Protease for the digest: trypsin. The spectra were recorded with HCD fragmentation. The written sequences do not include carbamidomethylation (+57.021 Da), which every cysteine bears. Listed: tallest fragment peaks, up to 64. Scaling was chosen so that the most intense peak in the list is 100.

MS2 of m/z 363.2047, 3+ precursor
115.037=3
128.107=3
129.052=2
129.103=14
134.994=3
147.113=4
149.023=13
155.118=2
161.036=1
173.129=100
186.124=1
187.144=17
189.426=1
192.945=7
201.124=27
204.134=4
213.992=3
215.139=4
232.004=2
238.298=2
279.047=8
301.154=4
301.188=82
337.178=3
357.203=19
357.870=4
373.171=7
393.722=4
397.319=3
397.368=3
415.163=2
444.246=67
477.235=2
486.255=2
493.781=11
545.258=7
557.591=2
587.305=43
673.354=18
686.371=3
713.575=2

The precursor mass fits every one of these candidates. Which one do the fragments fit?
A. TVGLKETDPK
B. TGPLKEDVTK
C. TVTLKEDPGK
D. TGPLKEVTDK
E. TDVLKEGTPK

C, which is TVTLKEDPGK.

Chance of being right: 0.99
Peak assignments: 129.103 -> y1-H2O; 147.113 -> y1; 173.129 -> a2; 186.124 -> y2-H2O; 187.144 -> TL-CO internal; 201.124 -> b2; 204.134 -> y2; 215.139 -> TL internal; 301.188 -> y3; 337.178 -> y6++; 357.203 -> parent-H2O+++; 373.171 -> KED internal; 393.722 -> y7++; 444.246 -> y8++; 486.255 -> LKED internal; 493.781 -> y9++; 545.258 -> y5; 673.354 -> y6